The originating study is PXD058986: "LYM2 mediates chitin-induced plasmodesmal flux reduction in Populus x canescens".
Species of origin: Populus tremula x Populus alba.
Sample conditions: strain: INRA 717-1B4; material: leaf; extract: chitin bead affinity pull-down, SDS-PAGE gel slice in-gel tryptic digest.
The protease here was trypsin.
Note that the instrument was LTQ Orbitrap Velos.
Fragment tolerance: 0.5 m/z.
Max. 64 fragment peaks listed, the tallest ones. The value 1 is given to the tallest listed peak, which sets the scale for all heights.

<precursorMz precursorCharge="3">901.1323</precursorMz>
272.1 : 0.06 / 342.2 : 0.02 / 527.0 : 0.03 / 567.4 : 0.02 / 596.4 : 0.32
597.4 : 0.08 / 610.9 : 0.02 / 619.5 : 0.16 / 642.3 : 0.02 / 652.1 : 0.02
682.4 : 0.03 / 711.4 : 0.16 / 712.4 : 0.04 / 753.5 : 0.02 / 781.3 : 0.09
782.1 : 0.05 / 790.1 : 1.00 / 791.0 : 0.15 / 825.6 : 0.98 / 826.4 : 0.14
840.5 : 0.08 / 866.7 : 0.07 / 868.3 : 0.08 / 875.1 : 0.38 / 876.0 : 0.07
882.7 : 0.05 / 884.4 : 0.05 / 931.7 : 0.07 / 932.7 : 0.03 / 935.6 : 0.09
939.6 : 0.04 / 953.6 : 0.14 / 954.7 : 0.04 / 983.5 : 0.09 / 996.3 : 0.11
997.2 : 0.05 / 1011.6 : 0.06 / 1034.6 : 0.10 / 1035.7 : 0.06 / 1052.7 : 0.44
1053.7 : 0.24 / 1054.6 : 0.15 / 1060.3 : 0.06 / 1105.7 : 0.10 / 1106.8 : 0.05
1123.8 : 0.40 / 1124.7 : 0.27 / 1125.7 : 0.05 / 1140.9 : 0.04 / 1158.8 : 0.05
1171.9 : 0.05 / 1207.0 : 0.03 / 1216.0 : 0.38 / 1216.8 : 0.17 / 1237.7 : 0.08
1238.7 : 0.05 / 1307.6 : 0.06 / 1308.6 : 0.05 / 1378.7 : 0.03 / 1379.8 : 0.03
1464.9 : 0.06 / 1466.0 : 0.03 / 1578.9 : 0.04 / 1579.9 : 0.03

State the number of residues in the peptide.
The peptide has 24 residues.

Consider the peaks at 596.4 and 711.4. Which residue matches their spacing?
The spacing comes out at 115.0. That corresponds to aspartate (D), residue mass 115.0.

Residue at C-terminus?
Arginine [R].

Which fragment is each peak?
272.1	y2 +PR
596.4	y5 +PNL
711.4	y6 +D
1011.6	y8 +NW
1237.7	y10 +PE
619.5	y10(2+)
1578.9	y13 +PDE
790.1	y13(2+)
825.6	y14(2+) +A
875.1	y15(2+) +V
931.7	y16(2+) +I
567.4	b5
682.4	b6 +D
840.5	b8 +GT
953.6	b9 +I
1052.7	b10 +V
1123.8	b11 +A
610.9	b12(2+) +P
1464.9	b14 +DE
996.3	b18(2+)
1216.0	b22(2+)
935.6	b9-18
1034.6	b10-18
1105.7	b11-18
597.4	y5 13C
712.4	y6 13C
954.7	b9 13C
1238.7	y10 13C
1466.0	b14 13C
1579.9	y13 13C

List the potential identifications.
LVIQIDGTIVAPDEPENWDPNLPR - secure, 99%